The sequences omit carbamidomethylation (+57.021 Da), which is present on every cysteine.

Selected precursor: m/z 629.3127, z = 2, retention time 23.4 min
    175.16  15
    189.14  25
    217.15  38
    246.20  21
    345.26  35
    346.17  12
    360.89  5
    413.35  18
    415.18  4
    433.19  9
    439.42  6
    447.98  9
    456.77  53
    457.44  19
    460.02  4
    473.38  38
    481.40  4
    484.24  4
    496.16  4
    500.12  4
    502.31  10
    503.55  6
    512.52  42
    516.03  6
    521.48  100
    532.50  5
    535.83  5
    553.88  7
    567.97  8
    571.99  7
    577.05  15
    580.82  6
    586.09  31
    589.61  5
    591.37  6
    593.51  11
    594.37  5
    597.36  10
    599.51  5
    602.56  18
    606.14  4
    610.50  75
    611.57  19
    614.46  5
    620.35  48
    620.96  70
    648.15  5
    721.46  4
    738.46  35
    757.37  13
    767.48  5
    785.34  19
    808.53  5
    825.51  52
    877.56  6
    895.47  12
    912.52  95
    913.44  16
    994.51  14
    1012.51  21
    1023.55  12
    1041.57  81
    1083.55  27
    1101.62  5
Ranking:
1) SEESSQHKVAR, probability 99%
Error: -0.1 ppm | Cleavages seen: 10 of 10 | Protein: Spectrin beta chain (SPTB, A0ABM5F7S3) | Cleavage: one end was not made by the enzyme | Residues whose order the peaks leave open: none
Peak identities:
    175.16  15 y1
    189.14  25 a2
    217.15  38 b2
    246.20  21 y2
    345.26  35 y3
    346.17  12 b3
    360.89  5 ?
    413.35  18 y7++
    415.18  4 b4-H2O
    433.19  9 b4
    439.42  6 ?
    447.98  9 y8-H2O++
    456.77  53 y8++
    457.44  19 ?
    460.02  4 ?
    473.38  38 y4
    481.40  4 ?
    484.24  4 ?
    496.16  4 ?
    500.12  4 ?
    502.31  10 b5-H2O
    503.55  6 ?
    512.52  42 ?
    516.03  6 ?
    521.48  100 y9++
    532.50  5 ?
    535.83  5 ?
    553.88  7 ?
    567.97  8 ?
    571.99  7 ?
    577.05  15 y10-H2O++
    580.82  6 ?
    586.09  31 y10++
    589.61  5 ?
    591.37  6 ?
    593.51  11 ?
    594.37  5 ?
    597.36  10 ?
    599.51  5 ?
    602.56  18 ?
    606.14  4 ?
    610.50  75 y5
    611.57  19 y5 iso1
    614.46  5 ?
    620.35  48 prec-H2O++
    620.96  70 ?
    648.15  5 b6
    721.46  4 y6-NH3
    738.46  35 y6
    757.37  13 a7
    767.48  5 b7-H2O
    785.34  19 b7
    808.53  5 y7-NH3
    825.51  52 y7
    877.56  6 ?
    895.47  12 b8-H2O or y8-NH3
    912.52  95 y8
    913.44  16 b8
    994.51  14 b9-H2O
    1012.51  21 b9
    1023.55  12 y9-H2O
    1041.57  81 y9
    1083.55  27 b10
    1101.62  5 ?

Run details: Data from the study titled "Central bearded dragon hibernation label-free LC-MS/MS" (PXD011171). Source species: Pogona vitticeps. Digestion protease: trypsin. Which instrument? Orbitrap Fusion Lumos. Expect fragment mass errors of up to 0.5 m/z.